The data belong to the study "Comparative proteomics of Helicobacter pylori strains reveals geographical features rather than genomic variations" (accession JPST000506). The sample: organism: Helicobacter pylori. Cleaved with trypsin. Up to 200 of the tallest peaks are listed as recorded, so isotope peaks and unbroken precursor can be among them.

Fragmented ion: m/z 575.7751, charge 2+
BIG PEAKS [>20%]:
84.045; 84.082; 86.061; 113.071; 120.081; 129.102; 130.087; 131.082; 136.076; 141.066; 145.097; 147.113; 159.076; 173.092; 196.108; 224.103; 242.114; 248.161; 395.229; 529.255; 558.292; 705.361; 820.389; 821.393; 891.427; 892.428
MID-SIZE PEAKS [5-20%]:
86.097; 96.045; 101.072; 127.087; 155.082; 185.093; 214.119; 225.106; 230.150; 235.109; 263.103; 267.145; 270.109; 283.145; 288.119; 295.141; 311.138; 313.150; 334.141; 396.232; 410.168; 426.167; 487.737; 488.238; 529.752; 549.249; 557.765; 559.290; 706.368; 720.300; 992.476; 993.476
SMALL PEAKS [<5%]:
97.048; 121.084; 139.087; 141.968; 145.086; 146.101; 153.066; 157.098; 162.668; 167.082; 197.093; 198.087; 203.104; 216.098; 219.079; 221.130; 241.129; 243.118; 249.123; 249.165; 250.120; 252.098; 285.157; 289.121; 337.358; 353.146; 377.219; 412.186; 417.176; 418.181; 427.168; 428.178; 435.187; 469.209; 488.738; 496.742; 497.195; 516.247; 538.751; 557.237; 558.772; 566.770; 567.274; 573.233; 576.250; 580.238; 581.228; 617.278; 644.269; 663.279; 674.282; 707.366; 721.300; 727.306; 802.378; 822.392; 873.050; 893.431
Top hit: GTTADFYFTK (high, 99%)
Mods: none | Theoretical neutral mass: 1149.5342 Da | Share of listed intensity explained: 73% | Bonds covered: 8 of 9 | Precursor neutral mass: 1149.536 Da
Peak assignments: 147.113 [y1], 248.161 [y2], 395.229 [y3], 558.292 [y4], 705.361 [y5], 820.389 [y6], 891.427 [y7], 992.476 [y8], 496.742 [y8(2+)], 159.076 [b2], 129.102 [y1-H2O], 130.087 [y1-NH3], 230.150 [y2-H2O], 377.219 [y3-H2O], 802.378 [y6-H2O], 487.737 [y8-H2O(2+)], 538.751 [y9-NH3(2+)], 141.066 [b2-H2O], 242.114 [b3-H2O], 313.150 [b4-H2O], 428.178 [b5-H2O], 131.082 [a2], 566.770 [prec-H2O(2+)], 145.097 [TA-CO internal], 155.082 [TA-H2O internal], 173.092 [TA internal], 185.093 [TT-H2O internal], 203.104 [TT internal], 221.130 [FT-CO internal], 235.109 [DF-CO internal], 249.123 [FT internal], 263.103 [DF internal], 270.109 [TAD-H2O internal], 283.145 [FY-CO internal], 288.119 [TAD internal], 311.138 [FY internal], 334.141 [ADF internal], 412.186 [YFT internal], 426.167 [DFY internal], 435.187 [TADF internal], 573.233 [DFYF internal], 84.082 [imm K-NH3], 120.081 [imm F], 136.076 [imm Y], 121.084 [imm F iso1], 146.101 [TA-CO internal iso1], 243.118 [b3-H2O iso1], 249.165 [y2 iso1], 289.121 [TAD internal iso1], 396.232 [y3 iso1], 427.168 [DFY internal iso1], 488.238 [y8-H2O(2+) iso1], 488.738 [y8-H2O(2+) iso2], 559.290 [y4 iso1], 567.274 [prec-H2O(2+) iso1], 706.368 [y5 iso1], 707.366 [y5 iso2], 821.393 [y6 iso1], 822.392 [y6 iso2], 892.428 [y7 iso1], 893.431 [y7 iso2], 993.476 [y8 iso1]